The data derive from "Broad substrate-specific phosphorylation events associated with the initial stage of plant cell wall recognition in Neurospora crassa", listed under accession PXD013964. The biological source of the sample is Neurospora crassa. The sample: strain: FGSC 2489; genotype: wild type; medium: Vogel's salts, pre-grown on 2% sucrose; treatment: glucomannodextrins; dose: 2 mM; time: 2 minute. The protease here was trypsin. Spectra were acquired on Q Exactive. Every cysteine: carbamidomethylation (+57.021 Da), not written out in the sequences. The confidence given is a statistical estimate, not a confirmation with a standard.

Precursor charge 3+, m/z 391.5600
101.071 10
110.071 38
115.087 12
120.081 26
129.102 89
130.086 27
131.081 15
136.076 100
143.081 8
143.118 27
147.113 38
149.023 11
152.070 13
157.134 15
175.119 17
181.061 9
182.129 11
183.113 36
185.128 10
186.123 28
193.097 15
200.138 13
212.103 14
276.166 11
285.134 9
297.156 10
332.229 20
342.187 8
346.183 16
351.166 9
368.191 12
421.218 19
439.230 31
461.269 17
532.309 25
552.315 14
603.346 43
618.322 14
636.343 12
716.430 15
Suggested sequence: QVASALAAEGKK
Certainty: near certain
Modifications: none
Theoretical neutral mass: 1171.6561 Da
Precursor error: +1.8 ppm
Intensity explained: 41%
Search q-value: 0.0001
From protein: assimilatory sulfite reductase (NADPH) (cys-2, Q7RZE3)
Precursor neutral mass: 1171.658 Da
Order not fixed by the main ion series: Q1-A5, G10-K11
Peak identities: 147.113 (y1) | 332.229 (y3) | 461.269 (y4) | 532.309 (y5) | 603.346 (y6) | 716.430 (y7) | 129.102 (y1-H2O) | 130.086 (y1-NH3) | 368.191 (b4-H2O) | 439.230 (b5-H2O) | 552.315 (b6-H2O) | 101.071 (a1) | 200.138 (a2)